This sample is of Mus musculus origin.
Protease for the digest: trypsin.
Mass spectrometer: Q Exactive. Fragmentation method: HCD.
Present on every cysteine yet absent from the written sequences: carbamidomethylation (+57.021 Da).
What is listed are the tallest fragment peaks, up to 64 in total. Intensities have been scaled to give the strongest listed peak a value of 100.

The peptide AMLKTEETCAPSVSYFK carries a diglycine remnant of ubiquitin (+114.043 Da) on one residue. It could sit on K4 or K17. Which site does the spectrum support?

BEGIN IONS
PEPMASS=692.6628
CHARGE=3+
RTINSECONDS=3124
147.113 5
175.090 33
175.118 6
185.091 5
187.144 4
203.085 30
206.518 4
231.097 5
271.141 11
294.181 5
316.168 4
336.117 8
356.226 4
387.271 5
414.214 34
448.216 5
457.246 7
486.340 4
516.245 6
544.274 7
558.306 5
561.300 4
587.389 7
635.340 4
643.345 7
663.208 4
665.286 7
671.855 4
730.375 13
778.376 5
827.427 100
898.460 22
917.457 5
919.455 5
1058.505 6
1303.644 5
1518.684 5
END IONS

The site is K4, that is, AMLK(+114.04)TEETCAPSVSYFK. What is seen for y7^2 at 414.214, y7 at 827.427 and y8 at 898.460 fits K4 and does not fit K17.

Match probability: 99%
Labelled peaks:
827.427	y7
414.214	y7^2
175.090	a2
203.085	b2
898.460	y8
730.375	y6
271.141	b4-NH3^2
457.246	y3
544.274	y4
643.345	y5
665.286	b11-NH3^2
1058.505	y9
1518.684	y13
185.091	internal PS
294.181	y2
231.097	internal TE
558.306	b4
147.113	y1
356.226	internal LK(+114.04)
316.168	b3